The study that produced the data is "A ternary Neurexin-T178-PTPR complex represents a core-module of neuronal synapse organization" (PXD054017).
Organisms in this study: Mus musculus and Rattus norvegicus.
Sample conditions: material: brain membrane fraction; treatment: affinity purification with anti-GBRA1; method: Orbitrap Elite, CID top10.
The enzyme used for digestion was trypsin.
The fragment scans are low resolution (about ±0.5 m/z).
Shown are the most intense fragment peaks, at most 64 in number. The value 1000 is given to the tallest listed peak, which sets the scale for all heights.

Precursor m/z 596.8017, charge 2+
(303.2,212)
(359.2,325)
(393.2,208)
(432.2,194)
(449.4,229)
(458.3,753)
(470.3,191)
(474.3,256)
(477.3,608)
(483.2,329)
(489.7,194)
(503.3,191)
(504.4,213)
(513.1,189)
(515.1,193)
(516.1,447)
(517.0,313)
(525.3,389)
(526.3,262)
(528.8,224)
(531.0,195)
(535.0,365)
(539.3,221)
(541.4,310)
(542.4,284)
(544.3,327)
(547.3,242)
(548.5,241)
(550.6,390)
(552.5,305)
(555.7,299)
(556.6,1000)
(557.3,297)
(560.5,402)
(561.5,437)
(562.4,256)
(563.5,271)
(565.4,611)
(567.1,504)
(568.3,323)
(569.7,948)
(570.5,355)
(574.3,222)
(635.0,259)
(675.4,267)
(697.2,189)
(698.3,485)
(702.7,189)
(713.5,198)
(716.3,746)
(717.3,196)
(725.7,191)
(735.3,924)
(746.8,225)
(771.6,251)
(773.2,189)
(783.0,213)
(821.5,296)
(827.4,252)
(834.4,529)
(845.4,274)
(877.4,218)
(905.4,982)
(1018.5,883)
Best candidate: (+27.99)-RYEEEVALR
Conf.: 0.70
Fragment assignments:
- 905.4: b7
- 735.3: b5
- 1018.5: b8
- 458.3: y4
- 716.3: y6
- 477.3: b3
- 834.4: b6
- 359.2: y3
- 845.4: y7
- 877.4: a7
- 717.3: y6 iso1